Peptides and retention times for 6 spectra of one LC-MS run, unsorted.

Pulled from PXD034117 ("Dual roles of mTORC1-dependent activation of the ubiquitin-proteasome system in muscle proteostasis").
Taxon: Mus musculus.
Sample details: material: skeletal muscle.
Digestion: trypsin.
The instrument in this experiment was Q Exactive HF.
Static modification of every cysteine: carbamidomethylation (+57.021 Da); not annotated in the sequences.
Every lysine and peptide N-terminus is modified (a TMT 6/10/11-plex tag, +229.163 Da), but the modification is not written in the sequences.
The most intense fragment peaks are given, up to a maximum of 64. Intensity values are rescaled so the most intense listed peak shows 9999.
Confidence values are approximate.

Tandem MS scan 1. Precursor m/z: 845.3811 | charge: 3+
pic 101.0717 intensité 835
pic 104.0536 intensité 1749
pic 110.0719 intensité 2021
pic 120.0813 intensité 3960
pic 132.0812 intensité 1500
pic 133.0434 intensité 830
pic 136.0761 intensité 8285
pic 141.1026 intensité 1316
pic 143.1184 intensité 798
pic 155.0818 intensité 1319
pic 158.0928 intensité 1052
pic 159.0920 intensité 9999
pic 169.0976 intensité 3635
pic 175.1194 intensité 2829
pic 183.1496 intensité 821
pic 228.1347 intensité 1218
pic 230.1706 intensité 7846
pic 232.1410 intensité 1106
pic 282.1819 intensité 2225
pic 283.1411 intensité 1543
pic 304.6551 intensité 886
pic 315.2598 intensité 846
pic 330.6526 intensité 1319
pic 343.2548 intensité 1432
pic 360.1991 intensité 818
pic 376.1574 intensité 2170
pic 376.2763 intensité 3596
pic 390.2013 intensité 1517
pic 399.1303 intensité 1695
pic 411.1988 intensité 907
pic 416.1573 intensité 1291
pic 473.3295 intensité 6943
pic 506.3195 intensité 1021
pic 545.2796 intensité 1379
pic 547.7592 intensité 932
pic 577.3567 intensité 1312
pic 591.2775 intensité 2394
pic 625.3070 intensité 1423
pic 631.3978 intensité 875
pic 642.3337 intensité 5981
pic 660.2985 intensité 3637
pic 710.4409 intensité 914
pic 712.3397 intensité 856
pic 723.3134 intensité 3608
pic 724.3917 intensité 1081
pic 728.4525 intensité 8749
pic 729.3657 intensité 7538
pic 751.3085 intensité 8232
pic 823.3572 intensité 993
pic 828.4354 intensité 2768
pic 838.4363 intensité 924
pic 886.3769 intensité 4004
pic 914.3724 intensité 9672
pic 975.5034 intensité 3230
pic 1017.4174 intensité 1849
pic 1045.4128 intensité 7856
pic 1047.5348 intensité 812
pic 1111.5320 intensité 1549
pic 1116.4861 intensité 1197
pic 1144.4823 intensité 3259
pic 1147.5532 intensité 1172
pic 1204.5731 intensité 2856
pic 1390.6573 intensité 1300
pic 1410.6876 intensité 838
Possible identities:
- CSNCYMVWGGDFVSPGQQGR (0.99)
Ion assignments:
m/z 159.09: immonium W
m/z 914.37: b5
m/z 136.08: immonium Y
m/z 751.31: b4
m/z 1045.41: b6
m/z 230.17: cleaved tag
m/z 729.37: y7
m/z 642.33: y6
m/z 886.38: a5
m/z 120.08: immonium F
m/z 723.31: a4
m/z 1144.48: b7
m/z 975.50: y9
m/z 1204.57: y12
m/z 175.12: y1
m/z 828.44: y8
m/z 591.28: b3
m/z 1017.42: a6
m/z 104.05: immonium M
m/z 283.14: internal PGQ
m/z 390.20: b1
m/z 625.31: y6-NH3
m/z 545.28: y5
m/z 155.08: internal PG
m/z 1390.66: y13
m/z 416.16: internal WGGD
m/z 1116.49: a7
m/z 1147.55: y11
m/z 232.14: y2
m/z 158.09: y1-NH3
m/z 411.20: internal PGQQ
m/z 712.34: y7-NH3
m/z 101.07: immonium Q
m/z 133.04: immonium C(cam)
m/z 360.20: y3
RT: 65.9 min

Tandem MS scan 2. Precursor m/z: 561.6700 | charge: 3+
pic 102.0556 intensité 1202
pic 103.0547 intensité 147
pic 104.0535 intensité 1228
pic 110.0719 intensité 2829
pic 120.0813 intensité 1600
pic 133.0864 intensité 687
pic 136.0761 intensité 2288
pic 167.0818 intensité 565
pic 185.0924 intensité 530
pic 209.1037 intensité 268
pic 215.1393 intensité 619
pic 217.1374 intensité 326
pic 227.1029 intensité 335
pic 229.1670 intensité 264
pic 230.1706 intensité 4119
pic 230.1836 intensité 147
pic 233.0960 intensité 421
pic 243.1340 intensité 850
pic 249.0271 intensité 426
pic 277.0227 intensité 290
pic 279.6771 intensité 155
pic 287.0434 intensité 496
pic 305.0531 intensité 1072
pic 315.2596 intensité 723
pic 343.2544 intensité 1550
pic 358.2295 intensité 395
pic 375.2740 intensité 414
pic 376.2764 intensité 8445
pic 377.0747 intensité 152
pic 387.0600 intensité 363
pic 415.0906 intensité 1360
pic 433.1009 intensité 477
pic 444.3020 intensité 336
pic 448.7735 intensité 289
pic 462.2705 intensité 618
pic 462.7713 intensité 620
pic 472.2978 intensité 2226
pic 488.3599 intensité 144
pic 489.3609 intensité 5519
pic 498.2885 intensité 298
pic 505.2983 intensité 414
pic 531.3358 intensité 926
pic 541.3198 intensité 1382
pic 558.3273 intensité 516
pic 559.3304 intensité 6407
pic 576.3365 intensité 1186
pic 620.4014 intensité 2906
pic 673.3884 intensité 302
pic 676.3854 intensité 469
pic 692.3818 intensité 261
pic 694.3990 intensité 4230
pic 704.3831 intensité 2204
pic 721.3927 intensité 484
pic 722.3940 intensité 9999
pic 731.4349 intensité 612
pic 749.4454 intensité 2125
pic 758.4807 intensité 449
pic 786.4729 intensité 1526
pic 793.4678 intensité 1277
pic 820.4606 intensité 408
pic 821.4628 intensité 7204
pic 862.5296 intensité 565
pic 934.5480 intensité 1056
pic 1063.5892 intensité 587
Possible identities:
- IESYVIEMLK (0.99)
Ion assignments:
m/z 722.39: b4
m/z 376.28: y1
m/z 821.46: b5
m/z 559.33: b3
m/z 489.36: y2
m/z 694.40: a4
m/z 230.17: cleaved tag
m/z 620.40: y3
m/z 136.08: immonium Y
m/z 472.30: b2
m/z 704.38: b4-H2O
m/z 749.45: y4
m/z 343.25: b1
m/z 541.32: b3-H2O
m/z 793.47: a5
m/z 104.05: immonium M
m/z 102.06: immonium E
m/z 934.55: b6
m/z 531.34: a3
m/z 243.13: internal IE
m/z 315.26: a1
m/z 215.14: internal IE-CO
m/z 731.43: y4-H2O
m/z 1063.59: b7
m/z 862.53: y5
m/z 444.30: a2
RT: 91.9 min

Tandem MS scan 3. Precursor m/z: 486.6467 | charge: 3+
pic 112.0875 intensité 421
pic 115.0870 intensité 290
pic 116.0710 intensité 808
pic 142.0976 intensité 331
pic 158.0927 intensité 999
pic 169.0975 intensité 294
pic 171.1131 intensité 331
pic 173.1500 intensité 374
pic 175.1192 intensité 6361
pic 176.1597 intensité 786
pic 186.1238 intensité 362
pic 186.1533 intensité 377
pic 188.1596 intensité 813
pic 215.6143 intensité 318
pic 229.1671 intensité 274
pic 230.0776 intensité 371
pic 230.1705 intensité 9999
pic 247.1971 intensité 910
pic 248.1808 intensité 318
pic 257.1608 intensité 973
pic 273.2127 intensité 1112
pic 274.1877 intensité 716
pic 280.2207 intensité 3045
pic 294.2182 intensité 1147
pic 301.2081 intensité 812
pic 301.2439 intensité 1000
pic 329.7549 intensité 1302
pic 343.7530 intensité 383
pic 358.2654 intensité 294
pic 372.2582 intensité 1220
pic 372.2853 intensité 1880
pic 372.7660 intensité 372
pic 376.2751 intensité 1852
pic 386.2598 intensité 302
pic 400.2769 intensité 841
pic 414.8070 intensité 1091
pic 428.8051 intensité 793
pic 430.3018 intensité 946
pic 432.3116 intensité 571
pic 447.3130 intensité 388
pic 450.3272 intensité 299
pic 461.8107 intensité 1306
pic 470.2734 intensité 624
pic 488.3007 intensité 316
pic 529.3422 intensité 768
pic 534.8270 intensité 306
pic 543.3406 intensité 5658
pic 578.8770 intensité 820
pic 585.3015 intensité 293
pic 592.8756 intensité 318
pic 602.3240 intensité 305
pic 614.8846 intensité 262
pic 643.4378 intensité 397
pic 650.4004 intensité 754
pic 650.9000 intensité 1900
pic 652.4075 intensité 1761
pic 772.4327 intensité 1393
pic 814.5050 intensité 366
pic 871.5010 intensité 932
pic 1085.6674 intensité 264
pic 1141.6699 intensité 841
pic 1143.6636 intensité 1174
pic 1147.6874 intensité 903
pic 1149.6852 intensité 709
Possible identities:
- KVGIDNVVR (0.99)
Ion assignments:
m/z 230.17: cleaved tag
m/z 175.12: y1
m/z 543.34: b6++
m/z 772.43: y7
m/z 294.22: b1++
m/z 158.09: y1-NH3
m/z 257.16: y2-NH3
m/z 871.50: y8
m/z 428.81: b4++
m/z 274.19: y2
m/z 470.27: y4-NH3
m/z 112.09: immonium R-NH3
m/z 343.75: b2++
m/z 592.88: b7++
m/z 534.83: b6-NH3++
m/z 602.32: y5
m/z 585.30: y5-NH3
m/z 1085.67: b6
RT: 33.2 min

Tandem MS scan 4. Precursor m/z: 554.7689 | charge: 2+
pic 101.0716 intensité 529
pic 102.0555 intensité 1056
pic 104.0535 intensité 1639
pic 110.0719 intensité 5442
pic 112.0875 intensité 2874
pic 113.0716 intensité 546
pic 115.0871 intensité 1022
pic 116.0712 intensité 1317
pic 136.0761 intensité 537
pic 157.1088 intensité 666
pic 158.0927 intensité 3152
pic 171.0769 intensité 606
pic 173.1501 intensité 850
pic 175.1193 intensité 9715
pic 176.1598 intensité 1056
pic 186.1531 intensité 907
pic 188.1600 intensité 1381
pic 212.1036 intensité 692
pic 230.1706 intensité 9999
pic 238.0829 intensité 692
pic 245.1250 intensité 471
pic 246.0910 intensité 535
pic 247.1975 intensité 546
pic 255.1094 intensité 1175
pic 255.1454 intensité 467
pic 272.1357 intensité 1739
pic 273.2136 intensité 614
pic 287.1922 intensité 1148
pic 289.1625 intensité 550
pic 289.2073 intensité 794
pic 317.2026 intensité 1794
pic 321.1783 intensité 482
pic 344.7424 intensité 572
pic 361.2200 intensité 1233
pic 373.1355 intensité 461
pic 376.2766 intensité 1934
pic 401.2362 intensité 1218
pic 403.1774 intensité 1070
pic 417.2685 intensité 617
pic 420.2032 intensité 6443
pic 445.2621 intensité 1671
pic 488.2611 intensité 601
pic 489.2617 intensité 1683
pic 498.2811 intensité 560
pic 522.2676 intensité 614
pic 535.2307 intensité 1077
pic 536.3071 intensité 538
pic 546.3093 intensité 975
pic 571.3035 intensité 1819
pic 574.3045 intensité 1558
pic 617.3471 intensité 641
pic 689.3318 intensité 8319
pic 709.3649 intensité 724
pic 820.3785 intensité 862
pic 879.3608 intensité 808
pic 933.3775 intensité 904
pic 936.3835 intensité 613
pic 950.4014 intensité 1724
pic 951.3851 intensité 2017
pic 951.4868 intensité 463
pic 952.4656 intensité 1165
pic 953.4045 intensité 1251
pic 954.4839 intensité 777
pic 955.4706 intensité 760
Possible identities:
- SQEDMNR (0.99)
Ion assignments:
m/z 230.17: cleaved tag
m/z 175.12: y1
m/z 689.33: b4
m/z 420.20: y3
m/z 158.09: y1-NH3
m/z 112.09: immonium R-NH3
m/z 317.20: b1
m/z 272.14: y2-NH3
m/z 445.26: b2
m/z 104.05: immonium M
m/z 574.30: b3
m/z 535.23: y4
m/z 403.18: y3-NH3
m/z 102.06: immonium E
m/z 546.31: a3
m/z 820.38: b5
m/z 289.21: a1
m/z 157.11: y1-H2O
m/z 417.27: a2
m/z 289.16: y2
m/z 246.09: internal MN
m/z 101.07: immonium Q
m/z 373.14: internal QED
RT: 14.8 min

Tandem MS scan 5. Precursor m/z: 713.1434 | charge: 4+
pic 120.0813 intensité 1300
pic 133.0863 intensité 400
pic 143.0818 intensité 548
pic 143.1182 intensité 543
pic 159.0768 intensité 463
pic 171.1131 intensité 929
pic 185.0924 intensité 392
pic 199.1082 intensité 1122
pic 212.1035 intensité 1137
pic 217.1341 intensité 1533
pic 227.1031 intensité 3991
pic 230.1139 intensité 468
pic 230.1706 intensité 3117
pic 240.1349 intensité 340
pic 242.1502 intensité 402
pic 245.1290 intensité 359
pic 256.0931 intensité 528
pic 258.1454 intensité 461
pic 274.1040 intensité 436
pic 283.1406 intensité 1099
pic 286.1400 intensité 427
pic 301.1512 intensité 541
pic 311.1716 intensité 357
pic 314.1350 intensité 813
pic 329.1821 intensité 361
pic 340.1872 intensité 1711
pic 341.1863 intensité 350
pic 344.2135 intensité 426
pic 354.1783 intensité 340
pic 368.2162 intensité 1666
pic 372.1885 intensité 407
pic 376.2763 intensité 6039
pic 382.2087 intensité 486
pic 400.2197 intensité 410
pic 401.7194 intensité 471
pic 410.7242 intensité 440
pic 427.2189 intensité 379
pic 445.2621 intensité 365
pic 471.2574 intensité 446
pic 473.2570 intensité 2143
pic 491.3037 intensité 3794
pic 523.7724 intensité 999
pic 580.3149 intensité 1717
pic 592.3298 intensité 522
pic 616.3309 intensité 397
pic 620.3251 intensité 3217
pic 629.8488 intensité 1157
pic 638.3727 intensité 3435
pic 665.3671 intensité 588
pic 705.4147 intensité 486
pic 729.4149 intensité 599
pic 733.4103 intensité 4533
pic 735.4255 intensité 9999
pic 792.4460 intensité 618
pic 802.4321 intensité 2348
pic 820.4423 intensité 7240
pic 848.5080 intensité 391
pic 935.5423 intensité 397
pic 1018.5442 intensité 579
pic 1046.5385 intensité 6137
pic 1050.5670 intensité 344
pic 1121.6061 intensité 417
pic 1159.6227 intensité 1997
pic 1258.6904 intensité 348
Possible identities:
- NEFLSPELVAAASAVADSLPFDK (0.99)
Ion assignments:
m/z 735.43: y4
m/z 820.44: b5
m/z 1046.54: b7
m/z 376.28: y1
m/z 733.41: b4
m/z 227.10: internal PE
m/z 491.30: y2
m/z 638.37: y3
m/z 620.33: b3
m/z 230.17: cleaved tag
m/z 802.43: b5-H2O
m/z 473.26: b2
m/z 1159.62: b8
m/z 340.19: internal PEL
m/z 368.22: y4++
m/z 217.13: internal PF-CO
m/z 120.08: immonium F
m/z 212.10: internal AAS-H2O
m/z 199.11: internal PE-CO
m/z 171.11: internal VA
m/z 314.14: internal SPE
m/z 792.45: a5
m/z 1018.54: a7
m/z 143.08: internal AA
m/z 143.12: internal VA-CO
m/z 301.15: internal AAAS
m/z 256.09: internal ADS-H2O
m/z 592.33: a3
m/z 705.41: a4
m/z 230.11: internal AAS
m/z 159.08: internal AS
m/z 258.15: internal SAV
m/z 274.10: internal ADS
m/z 286.14: internal VAD
m/z 344.21: b1
m/z 1121.61: y8
m/z 242.15: internal VAA
m/z 935.54: y6
m/z 185.09: internal SP
m/z 848.51: y5
m/z 427.22: internal LSPE
m/z 445.26: a2
m/z 329.18: internal ASAV
m/z 245.13: internal PF
m/z 1258.69: b9
m/z 1050.57: y7
m/z 240.13: internal SAV-H2O
RT: 98.8 min

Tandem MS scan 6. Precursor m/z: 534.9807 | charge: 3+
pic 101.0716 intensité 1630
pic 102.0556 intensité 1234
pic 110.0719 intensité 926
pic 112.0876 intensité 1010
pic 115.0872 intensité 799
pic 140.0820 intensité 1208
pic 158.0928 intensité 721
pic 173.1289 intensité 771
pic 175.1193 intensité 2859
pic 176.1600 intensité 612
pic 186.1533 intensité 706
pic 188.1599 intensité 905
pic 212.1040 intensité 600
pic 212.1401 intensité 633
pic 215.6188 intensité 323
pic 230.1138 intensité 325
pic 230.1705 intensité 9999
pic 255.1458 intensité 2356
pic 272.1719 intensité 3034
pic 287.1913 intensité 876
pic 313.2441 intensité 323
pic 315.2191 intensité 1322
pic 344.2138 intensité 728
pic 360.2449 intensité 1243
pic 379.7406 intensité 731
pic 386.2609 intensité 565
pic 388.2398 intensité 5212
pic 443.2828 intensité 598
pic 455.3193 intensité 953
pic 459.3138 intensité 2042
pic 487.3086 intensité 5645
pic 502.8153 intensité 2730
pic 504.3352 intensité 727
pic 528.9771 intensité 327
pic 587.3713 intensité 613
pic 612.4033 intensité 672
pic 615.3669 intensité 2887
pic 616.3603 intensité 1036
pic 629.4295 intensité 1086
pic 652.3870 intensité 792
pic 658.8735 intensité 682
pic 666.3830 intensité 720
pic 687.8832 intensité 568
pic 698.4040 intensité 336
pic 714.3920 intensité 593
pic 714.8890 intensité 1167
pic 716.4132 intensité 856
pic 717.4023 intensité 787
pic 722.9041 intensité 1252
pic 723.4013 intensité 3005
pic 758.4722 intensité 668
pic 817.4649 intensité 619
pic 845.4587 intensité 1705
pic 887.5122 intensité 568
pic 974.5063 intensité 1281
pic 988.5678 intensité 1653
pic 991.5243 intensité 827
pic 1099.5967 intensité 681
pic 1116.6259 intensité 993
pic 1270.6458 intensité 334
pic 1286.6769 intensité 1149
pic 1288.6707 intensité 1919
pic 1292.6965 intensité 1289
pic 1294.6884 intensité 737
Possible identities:
- GTVQTEEKPR (0.99)
Ion assignments:
m/z 230.17: cleaved tag
m/z 487.31: b3
m/z 388.24: b2
m/z 272.17: y2
m/z 615.37: b4
m/z 175.12: y1
m/z 255.15: y2-NH3
m/z 459.31: a3
m/z 845.46: b6
m/z 988.57: y6
m/z 101.07: immonium Q
m/z 315.22: y3++
m/z 974.51: b7
m/z 360.24: a2
m/z 102.06: immonium E
m/z 629.43: y3
m/z 112.09: immonium R-NH3
m/z 1116.63: y7
m/z 455.32: internal KP
m/z 287.19: b1
m/z 716.41: b5
m/z 717.40: internal TEEK
m/z 379.74: y4++
m/z 158.09: y1-NH3
m/z 666.38: b8++
m/z 658.87: y9++
m/z 1099.60: y7-NH3
m/z 612.40: y3-NH3
m/z 758.47: y4
m/z 817.46: a6
m/z 587.37: a4
m/z 212.10: internal QT-H2O
m/z 887.51: y5
m/z 698.40: b5-H2O
m/z 528.98: prec-H2O+++
m/z 230.11: internal QT
RT: 20.8 min